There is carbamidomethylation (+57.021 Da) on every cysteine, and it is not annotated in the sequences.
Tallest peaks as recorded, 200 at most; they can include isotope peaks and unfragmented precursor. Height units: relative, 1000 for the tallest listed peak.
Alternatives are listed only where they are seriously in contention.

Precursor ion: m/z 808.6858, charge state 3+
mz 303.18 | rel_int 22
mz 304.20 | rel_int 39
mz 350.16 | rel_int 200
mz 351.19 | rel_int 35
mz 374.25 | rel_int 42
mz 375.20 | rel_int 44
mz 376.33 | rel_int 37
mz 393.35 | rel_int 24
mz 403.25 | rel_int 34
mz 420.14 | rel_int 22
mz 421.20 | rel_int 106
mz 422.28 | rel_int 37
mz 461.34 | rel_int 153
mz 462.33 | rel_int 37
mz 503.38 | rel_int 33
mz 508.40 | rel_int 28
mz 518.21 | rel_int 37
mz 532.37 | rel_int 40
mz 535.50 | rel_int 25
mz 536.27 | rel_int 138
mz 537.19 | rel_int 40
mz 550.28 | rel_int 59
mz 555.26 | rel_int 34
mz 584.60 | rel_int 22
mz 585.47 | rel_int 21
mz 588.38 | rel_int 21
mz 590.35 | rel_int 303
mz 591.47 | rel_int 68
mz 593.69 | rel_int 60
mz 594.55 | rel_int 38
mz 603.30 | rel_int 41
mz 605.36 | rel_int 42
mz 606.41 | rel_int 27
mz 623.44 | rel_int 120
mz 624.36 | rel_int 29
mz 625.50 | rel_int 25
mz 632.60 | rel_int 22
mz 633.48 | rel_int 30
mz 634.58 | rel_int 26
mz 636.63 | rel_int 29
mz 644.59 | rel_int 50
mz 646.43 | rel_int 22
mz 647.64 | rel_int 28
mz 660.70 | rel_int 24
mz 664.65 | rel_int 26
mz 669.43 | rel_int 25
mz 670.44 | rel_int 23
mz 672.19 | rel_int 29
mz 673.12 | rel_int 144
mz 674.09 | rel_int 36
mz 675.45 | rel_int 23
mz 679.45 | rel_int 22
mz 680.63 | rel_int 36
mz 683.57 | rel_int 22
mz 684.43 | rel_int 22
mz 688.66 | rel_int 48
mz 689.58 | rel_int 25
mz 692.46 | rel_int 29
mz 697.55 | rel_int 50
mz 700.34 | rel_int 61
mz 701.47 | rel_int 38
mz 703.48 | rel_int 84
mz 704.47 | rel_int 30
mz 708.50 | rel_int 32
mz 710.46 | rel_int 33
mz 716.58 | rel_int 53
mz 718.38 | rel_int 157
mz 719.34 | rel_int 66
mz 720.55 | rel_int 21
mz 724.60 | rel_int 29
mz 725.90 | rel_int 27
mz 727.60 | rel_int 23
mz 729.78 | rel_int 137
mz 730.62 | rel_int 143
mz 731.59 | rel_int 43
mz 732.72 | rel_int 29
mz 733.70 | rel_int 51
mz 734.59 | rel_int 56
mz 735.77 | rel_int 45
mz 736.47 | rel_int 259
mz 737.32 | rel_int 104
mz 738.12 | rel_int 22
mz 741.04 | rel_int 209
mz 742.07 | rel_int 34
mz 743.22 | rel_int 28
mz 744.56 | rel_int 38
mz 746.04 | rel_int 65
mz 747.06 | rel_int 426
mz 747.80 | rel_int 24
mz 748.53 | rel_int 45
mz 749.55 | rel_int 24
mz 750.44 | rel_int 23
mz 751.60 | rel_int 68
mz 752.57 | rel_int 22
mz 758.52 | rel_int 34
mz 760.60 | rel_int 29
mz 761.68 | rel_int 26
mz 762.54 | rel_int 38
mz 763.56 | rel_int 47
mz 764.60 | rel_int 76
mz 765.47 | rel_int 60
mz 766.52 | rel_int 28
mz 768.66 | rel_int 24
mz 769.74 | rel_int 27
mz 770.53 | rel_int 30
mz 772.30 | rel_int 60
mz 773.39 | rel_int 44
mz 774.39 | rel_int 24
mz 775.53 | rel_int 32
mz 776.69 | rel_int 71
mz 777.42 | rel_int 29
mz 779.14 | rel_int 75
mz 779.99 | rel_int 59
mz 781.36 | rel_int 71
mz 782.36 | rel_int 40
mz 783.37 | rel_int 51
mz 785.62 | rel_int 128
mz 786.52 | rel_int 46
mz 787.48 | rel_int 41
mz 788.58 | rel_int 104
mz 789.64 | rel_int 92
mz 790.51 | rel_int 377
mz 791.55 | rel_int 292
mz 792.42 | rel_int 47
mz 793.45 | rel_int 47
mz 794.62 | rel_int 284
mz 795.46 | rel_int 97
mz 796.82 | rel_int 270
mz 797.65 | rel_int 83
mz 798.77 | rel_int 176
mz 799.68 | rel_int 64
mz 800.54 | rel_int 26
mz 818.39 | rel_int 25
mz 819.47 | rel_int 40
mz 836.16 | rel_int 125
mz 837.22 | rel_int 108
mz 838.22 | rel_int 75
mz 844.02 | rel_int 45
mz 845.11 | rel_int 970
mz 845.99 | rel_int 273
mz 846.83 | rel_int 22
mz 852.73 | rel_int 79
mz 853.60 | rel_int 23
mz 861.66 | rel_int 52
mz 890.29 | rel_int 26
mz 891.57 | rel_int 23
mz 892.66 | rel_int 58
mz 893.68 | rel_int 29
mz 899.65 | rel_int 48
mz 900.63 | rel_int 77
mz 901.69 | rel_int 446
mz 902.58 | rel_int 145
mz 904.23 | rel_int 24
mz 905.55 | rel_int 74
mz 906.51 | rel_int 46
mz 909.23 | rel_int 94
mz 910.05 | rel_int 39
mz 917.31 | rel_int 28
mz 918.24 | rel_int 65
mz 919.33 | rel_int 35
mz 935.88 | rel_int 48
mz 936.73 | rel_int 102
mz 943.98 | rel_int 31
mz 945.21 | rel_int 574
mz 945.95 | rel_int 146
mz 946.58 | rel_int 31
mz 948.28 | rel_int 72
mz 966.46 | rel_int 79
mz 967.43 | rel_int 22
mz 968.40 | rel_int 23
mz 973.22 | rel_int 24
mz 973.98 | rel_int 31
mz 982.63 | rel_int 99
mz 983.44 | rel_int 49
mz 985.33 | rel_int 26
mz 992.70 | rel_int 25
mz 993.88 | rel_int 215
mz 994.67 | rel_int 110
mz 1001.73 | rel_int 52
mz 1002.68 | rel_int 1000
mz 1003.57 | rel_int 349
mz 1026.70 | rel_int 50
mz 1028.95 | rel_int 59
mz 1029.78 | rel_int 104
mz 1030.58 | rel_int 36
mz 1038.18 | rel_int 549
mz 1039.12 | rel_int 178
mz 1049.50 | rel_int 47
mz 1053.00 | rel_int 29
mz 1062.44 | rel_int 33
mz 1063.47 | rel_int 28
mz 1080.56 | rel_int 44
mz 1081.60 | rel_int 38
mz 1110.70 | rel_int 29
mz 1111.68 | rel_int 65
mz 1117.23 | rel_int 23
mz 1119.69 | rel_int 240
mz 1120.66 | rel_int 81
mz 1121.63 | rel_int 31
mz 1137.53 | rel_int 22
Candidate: ADYADSLTENGTHGSDSLESAQR
Reliability: almost certain, 99%
Calculated monoisotopic mass: 2423.0473 Da; Intensity explained: 46%
Peaks accounted for:
y19^2+: 1002.68
y16^2+: 845.11
y18^2+: 945.21
y20^2+: 1038.18
y17^2+: 901.69
y21^3+: 747.06
y7: 790.51
y5: 590.35
y15^2+: 794.62
b7: 736.47
y21^2+: 1119.69
b3: 350.16
b7-18: 718.38
y4: 461.34
y13^2+: 673.12
b5: 536.27
y14^2+: 729.78
b6: 623.44
b4: 421.20
b7 isotope: 737.32
b19^2+: 982.63
y6: 703.48
b9: 966.46
y8: 905.55
y5 isotope: 591.47
b7-18 isotope: 719.34
y8 isotope: 906.51
b10: 1080.56
y3: 374.25
b5 isotope: 537.19
b10 isotope: 1081.60
b4 isotope: 422.28
y4 isotope: 462.33
b3 isotope: 351.19
y6 isotope: 704.47
b6 isotope: 624.36
b11: 1137.53
b9 isotope: 967.43

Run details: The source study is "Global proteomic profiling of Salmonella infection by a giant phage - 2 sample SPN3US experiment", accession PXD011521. Proteolytic enzyme: trypsin. The instrument was LTQ Orbitrap Velos. Fragment tolerance: 0.5 m/z.